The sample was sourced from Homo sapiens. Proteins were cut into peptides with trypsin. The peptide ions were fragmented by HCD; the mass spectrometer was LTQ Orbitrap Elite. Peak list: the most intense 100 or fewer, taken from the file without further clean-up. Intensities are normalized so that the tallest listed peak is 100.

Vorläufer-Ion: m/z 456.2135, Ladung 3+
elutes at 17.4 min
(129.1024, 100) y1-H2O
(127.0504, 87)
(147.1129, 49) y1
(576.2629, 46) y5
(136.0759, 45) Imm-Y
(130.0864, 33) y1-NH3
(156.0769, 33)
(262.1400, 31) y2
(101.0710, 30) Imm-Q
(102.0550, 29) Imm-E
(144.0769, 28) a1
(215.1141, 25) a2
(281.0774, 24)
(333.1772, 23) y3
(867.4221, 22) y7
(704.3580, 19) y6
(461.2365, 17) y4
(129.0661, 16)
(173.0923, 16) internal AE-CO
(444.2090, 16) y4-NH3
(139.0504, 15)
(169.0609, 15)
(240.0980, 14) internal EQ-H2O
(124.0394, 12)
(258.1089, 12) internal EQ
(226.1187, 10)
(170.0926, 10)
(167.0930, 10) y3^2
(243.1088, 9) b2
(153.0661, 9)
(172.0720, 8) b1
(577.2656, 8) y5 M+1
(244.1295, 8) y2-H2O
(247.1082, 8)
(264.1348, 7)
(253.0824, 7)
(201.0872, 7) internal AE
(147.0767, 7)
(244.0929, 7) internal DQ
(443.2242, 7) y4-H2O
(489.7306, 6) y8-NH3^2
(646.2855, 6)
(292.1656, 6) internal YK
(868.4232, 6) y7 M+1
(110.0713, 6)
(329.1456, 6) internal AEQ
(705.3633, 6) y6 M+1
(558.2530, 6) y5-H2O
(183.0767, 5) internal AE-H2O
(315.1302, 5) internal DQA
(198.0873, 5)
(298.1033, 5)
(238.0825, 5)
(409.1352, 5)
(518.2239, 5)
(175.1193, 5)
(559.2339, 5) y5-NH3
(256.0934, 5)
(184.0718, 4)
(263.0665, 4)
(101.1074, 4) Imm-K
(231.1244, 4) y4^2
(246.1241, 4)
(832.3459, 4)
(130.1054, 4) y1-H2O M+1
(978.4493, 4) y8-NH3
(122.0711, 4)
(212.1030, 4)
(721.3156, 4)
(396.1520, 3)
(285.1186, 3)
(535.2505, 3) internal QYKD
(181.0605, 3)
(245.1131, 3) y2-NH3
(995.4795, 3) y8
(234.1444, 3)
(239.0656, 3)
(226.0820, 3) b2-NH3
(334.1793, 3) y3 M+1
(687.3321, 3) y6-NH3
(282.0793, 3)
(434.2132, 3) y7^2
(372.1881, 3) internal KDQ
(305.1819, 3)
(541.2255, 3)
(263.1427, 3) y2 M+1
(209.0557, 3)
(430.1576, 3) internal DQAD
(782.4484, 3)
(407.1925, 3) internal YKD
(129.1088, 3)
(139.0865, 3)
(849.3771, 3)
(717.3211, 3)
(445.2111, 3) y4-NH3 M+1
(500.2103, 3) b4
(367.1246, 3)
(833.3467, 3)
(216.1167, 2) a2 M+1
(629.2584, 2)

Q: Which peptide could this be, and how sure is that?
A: [+57.0215]-NAEQYKDQADK
Assignment confidence: high
Other candidates: none

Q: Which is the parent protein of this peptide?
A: Myosin-9 (MYH9, P35579), residues 1857 to 1867.

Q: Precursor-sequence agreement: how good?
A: With a calculated m/z of 456.2126, the error comes to +1.9 ppm.